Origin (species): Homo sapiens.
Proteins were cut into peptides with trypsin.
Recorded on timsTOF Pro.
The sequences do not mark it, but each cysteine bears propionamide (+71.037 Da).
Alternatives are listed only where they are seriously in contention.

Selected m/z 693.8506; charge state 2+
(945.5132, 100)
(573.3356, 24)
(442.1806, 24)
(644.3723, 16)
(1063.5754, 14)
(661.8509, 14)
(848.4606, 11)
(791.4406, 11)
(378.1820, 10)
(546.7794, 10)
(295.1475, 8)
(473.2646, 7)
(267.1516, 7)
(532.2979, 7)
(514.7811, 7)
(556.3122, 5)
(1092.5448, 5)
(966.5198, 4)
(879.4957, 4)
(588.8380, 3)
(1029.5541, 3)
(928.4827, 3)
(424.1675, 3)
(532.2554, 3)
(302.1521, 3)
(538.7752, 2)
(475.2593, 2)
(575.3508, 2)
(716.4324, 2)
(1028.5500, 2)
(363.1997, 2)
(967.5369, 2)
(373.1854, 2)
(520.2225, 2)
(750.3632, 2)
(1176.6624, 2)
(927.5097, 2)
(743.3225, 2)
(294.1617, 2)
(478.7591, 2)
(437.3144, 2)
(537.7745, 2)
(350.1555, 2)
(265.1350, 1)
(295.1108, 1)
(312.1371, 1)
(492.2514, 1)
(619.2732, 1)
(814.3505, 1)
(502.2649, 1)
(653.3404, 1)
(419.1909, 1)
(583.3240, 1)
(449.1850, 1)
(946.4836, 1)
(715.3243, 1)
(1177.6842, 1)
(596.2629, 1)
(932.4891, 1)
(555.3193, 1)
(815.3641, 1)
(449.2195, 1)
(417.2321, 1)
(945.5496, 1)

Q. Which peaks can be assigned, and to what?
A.
y3+	363.20
y5+	573.34
y6+	644.37
y7+	791.44
y8+	848.46
y9+	945.51
y9++	473.26
y10+	1092.54
y10++	546.78
b2+	295.15
b3+	442.18
b5+	596.26
b6+	743.32
b7+	814.35
y5-H2O+	555.32
y5-NH3+	556.31
y9-H2O+	927.51
y9-NH3+	928.48
y10-CH4SO+	1028.55
y10-CH4SO++	514.78
y10-H2O++	537.77
b3-CH4SO+	378.18
b3-H2O+	424.17
b5-CH4SO+	532.26
b7-CH4SO+	750.36
a2+	267.15
a6+	715.32
precursor-CH4SO++	661.85
internal-FM[Oxidation]	295.11
internal-PGF	302.15
internal-PGFA	373.19
internal-FM[Oxidation]PG	449.19
internal-PGFAPL	583.32

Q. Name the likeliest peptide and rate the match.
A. FFM[Oxidation]PGFAPLTSR
Reliability: 0.99

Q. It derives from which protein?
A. Tubulin beta-4A chain (TUBB4A, P04350), residues 265 to 276; the same sequence is also encoded elsewhere (other genes: 7).